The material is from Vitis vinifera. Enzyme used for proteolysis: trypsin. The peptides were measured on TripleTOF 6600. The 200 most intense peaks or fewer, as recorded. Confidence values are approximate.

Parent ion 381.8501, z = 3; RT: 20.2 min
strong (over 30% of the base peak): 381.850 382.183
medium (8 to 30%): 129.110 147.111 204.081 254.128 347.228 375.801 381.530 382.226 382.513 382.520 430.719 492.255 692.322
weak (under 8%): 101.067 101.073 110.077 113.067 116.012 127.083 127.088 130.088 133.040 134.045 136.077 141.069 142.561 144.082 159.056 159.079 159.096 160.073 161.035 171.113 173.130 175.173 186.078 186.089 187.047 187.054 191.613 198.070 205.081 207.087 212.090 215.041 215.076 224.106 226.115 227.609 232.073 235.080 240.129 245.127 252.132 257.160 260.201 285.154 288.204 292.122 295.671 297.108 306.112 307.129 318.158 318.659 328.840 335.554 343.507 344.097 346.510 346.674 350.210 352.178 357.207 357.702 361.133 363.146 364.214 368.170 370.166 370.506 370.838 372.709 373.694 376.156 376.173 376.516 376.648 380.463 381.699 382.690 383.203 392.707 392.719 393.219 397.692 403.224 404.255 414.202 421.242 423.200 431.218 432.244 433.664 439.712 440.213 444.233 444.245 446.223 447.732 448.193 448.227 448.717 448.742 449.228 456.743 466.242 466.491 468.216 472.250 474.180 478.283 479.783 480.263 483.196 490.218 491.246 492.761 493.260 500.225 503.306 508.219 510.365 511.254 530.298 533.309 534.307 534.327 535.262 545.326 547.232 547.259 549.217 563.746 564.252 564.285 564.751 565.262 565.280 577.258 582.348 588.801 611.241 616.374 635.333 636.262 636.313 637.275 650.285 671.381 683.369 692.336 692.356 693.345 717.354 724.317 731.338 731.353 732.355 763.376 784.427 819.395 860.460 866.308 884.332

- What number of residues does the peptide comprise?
  The peptide is 9 residues long.

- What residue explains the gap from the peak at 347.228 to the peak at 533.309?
  Measured gap 186.081 versus residue mass 186.079: a match to tryptophan (W).

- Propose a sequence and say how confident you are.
  C[Carbamidomethyl]AQNHWSLK, probability 99%

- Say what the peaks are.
  101.07 is immonium Q; 130.09 is y1-NH3; 133.04 is a1; 134.05 is a1 iso1; 147.11 is y1; 204.08 is a2; 205.08 is a2 iso1; 232.07 is b2; 260.20 is y2; 297.11 is b5-H2O++; 306.11 is b5++; 347.23 is y3; 376.17 is p-NH3+++; 381.85 is p+++; 382.18 is p+++ iso1; 382.51 is p+++ iso2; 382.52 is p+++ iso2; 392.71 is y6++; 433.66 is b7-H2O++; 447.73 is y7-H2O++; 448.23 is y7-NH3++; 456.74 is y7++; 474.18 is b4; 490.22 is b8-H2O++; 492.26 is y8++; 492.76 is y8++ iso1; 493.26 is y8++ iso2; 533.31 is y4; 534.31 is y4 iso1; 611.24 is b5; 784.43 is y6; 866.31 is b7-H2O; 884.33 is b7